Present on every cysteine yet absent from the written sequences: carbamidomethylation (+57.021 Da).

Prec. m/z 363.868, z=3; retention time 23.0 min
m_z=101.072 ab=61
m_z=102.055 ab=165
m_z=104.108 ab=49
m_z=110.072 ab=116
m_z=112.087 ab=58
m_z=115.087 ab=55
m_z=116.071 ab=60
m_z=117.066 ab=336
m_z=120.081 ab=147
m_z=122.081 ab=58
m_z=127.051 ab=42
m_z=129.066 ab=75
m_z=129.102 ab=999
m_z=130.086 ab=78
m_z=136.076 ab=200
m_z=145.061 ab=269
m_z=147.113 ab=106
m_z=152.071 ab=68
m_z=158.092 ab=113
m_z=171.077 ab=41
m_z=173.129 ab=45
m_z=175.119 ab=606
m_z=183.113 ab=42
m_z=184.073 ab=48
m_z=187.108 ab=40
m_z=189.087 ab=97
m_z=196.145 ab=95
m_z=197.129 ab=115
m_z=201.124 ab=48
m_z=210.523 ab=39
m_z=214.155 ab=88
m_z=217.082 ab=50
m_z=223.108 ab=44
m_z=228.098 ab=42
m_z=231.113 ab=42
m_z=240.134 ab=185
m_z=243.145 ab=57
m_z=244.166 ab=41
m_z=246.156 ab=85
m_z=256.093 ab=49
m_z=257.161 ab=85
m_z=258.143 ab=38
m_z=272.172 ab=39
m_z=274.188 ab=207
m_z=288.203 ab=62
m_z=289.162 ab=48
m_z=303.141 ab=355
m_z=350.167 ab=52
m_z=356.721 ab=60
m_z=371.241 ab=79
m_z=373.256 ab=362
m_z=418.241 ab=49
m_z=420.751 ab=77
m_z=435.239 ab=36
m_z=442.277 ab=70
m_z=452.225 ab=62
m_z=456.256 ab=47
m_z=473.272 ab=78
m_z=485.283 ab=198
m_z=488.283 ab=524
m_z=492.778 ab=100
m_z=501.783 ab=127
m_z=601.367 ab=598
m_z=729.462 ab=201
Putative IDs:
1. SGSEKLDVVR	very high
PTMs: none
Chemical formula: C45H80N14O17
Monoisotopic mass: 1088.5826 Da
Neutral mass: 1088.582 Da
Order not shown by the fragments: S3-E4
Fragment matches: 102.055 (imm E) | 112.087 (imm R-NH3) | 117.066 (a2) | 127.051 (b2-H2O) | 145.061 (b2) | 158.092 (y1-NH3) | 175.119 (y1) | 189.087 (int. SE-CO) | 217.082 (int. SE) | 240.134 (int. EK-H2O) | 257.161 (y2-NH3) | 258.143 (int. EK) | 274.188 (y2) | 350.167 (b7-H2O++) | 356.721 (y6-NH3++) | 373.256 (y3) | 420.751 (y7-H2O++) | 473.272 (y8++) | 488.283 (y4) | 492.778 (y9-H2O++) | 501.783 (y9++) | 601.367 (y5) | 729.462 (y6)

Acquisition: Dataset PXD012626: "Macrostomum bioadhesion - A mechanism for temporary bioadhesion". Species sampled: Macrostomum lignano. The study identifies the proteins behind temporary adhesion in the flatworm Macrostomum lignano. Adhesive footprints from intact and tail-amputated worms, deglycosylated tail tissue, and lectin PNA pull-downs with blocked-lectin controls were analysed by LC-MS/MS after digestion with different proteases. Sample details: strain: DV1. Protein digestion was performed with trypsin. Instrument: Q Exactive, HCD.